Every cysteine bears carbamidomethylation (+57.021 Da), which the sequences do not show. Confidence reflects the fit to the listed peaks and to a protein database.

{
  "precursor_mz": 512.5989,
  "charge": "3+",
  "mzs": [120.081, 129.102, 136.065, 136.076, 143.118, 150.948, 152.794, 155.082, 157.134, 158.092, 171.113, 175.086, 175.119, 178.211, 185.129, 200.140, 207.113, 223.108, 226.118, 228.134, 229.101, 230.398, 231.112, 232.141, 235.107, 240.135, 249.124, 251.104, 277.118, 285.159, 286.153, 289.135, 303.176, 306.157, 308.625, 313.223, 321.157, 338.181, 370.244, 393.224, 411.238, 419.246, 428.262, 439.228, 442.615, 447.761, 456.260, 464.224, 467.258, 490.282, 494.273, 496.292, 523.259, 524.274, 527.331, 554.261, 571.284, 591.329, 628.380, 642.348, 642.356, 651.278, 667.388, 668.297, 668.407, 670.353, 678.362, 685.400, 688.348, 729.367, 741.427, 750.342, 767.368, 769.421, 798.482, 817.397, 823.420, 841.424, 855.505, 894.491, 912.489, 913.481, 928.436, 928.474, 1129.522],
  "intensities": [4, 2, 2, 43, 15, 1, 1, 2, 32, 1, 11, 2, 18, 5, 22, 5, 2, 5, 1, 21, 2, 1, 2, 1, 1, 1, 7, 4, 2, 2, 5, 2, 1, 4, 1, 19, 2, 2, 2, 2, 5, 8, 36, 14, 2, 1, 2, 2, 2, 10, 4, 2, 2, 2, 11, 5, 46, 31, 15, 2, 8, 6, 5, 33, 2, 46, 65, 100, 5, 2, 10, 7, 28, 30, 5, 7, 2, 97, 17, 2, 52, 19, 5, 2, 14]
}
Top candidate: GRLEDVVVNDTYR
Confidence in the match: 0.99
Lower-ranked matches: none close
Modified residues: none; Molecular formula: C65H106N20O23; Monoisotopic mass: 1534.7740 Da; Order not fixed by the main ion series: G1-E4
Peak assignments: 136.076 (Imm-Y), 158.092 (y1-NH3), 175.119 (y1), 321.157 (y2-NH3), 338.181 (y2), 428.262 (a4), 439.228 (y3), 456.260 (b4), 554.261 (y4), 571.284 (b5), 642.356 (a6), 651.278 (y5-NH3), 668.297 (y5), 670.353 (b6), 741.427 (a7), 750.342 (y6-NH3), 767.368 (y6), 769.421 (b7)

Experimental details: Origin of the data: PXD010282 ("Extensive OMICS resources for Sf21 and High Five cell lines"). Species listed for the study: Spodoptera frugiperda and Trichoplusia ni. Sample details: strain: High Five; material: cells; extract: tryptic peptides, high pH reversed-phase prefractionated; method: MaxQuant Andromeda peak list, HCD FTMS. Protease used: trypsin. Multiply charged fragments may be listed at their singly charged m/z, since the data were charge-deconvoluted.